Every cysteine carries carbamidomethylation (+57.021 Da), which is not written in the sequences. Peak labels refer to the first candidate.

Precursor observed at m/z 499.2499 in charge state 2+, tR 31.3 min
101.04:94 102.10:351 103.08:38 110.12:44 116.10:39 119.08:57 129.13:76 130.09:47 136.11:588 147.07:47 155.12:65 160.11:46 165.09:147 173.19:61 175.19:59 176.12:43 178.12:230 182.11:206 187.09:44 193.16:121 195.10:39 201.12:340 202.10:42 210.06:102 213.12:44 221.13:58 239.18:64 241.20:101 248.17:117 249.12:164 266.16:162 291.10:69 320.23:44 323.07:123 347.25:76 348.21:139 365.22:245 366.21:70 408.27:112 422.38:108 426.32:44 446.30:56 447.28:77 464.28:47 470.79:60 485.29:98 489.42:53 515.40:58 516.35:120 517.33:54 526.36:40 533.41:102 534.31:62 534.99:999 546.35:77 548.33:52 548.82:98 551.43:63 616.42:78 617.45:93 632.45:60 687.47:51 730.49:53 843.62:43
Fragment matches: 266.16 b2 +QH; 365.22 b3 +V; 464.28 b4 +V; 551.43 b5 +S; 201.12 y2-H2O; 516.35 y5-H2O; 248.17 b2-H2O; 249.12 b2-NH3; 347.25 b3-H2O; 446.30 b4-H2O; 533.41 b5-H2O; 632.45 b6-H2O; 101.04 a1; 348.21 y3 or b3-NH3; 110.12 imm. H; 366.21 b3 13C; 517.33 y5-H2O 13C
Candidates, best first:
- QHVVSVEEA 99%
Modified residues: none
Formula: C42H68N12O16
Precursor error: -2.4 ppm
Matched intensity: 27%
Bond coverage: 4 of 8
Measured neutral mass: 996.485 Da
Peptide ends: one end was not made by the enzyme
Stretches of unproven order: Q1-H2, V6-A9

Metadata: The digest was prepared with trypsin. Peptide fragmentation: HCD. Fragment tolerance: 0.5 m/z.